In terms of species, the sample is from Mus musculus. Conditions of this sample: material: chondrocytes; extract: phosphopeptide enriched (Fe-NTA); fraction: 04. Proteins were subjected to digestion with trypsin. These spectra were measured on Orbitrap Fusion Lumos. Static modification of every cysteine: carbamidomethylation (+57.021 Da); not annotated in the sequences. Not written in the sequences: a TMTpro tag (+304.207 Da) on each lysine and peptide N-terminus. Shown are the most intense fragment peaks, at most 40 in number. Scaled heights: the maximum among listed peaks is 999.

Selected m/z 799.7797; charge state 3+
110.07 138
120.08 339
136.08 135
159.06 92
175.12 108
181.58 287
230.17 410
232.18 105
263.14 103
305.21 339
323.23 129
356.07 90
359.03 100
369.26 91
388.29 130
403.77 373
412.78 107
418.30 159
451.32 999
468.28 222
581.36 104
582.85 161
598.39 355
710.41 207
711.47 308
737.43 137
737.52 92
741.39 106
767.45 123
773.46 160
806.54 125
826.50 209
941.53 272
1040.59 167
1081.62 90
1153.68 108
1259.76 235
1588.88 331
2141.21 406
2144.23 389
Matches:
#1 KS[Phospho]PNELVDDLFK, probability 99%
PTMs: phosphorylation on S2; Calculated mass: 2396.3174 Da; Error: -0.1 ppm; Bonds covered: 8 of 11; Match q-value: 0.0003; Order taken from the database: S2-E5
Peak assignments:
451.32: y1
598.39: y2
711.47: y3
826.50: y4
941.53: y5
1040.59: y6
1153.68: y7
737.52: b1
369.26: b1++
581.36: y2-NH3
806.54: b2-H3PO4
403.77: b2-H3PO4++
1259.76: b6-H3PO4
737.43: b8-H3PO4++
1588.88: b9-H3PO4
120.08: F immonium
305.21: whole tag